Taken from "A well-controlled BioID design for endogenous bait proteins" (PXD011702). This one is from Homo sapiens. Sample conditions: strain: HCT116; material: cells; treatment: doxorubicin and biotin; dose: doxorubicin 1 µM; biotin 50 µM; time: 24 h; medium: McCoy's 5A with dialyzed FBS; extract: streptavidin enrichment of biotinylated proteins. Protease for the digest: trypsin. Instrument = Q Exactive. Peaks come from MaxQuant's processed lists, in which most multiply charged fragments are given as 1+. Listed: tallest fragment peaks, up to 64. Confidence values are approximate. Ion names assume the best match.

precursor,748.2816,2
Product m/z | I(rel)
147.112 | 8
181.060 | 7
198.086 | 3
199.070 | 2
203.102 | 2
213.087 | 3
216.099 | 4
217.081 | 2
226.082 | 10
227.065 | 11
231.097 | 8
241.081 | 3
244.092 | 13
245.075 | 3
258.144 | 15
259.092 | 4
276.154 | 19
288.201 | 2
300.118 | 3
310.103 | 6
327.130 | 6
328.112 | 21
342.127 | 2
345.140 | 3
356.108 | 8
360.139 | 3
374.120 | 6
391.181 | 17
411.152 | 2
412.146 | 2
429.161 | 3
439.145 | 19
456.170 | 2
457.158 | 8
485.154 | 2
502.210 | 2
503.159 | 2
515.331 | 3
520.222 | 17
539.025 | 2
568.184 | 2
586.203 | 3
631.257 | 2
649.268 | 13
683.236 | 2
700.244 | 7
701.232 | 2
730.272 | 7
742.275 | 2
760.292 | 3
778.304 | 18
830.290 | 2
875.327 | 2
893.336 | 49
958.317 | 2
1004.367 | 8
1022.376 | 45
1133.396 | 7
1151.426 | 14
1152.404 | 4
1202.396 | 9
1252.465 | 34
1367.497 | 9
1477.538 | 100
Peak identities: 147.112 y1 +K; 276.154 y2 +E; 391.181 y3 +D; 520.222 y4 +E; 649.268 y5 +E; 778.304 y6 +E; 893.336 y7 +D; 1022.376 y8 +E; 1151.426 y9 +E; 1252.465 y10 +T; 1367.497 y11 +D; 244.092 b2 +QD; 345.140 b3 +T; 258.144 y2-H2O; 502.210 y4-H2O; 631.257 y5-H2O; 760.292 y6-H2O; 875.327 y7-H2O; 1004.367 y8-H2O; 1133.396 y9-H2O; 226.082 b2-H2O; 227.065 b2-NH3; 327.130 b3-H2O; 328.112 b3-NH3; 456.170 b4-H2O; 457.158 b4-NH3; 586.203 b5-NH3; 700.244 b6-H2O; 701.232 b6-NH3; 958.317 b8-H2O; 1202.396 b10-H2O; 216.099 a2; 199.070 DT-H2O internal; 203.102 TE-CO internal; 213.087 TE-H2O internal; 217.081 DT internal; 231.097 TE internal; 241.081 EE-H2O internal; 245.075 ED internal; 259.092 EE internal; 342.127 TEE-H2O internal; 356.108 EED-H2O internal; 360.139 TEE internal; 374.120 EED internal; 503.159 EEDE internal
Shortlist:
1) QDTEEDEEEDEK | almost certain, 99%
Elemental formula: C57H86N14O33
Monoisotopic mass: 1494.5482 Da
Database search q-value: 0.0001
Source protein: Nuclear migration protein nudC (NUDC, Q9Y266)
Location: 143-154
Precursor neutral mass: 1494.549 Da
Order taken from the database: none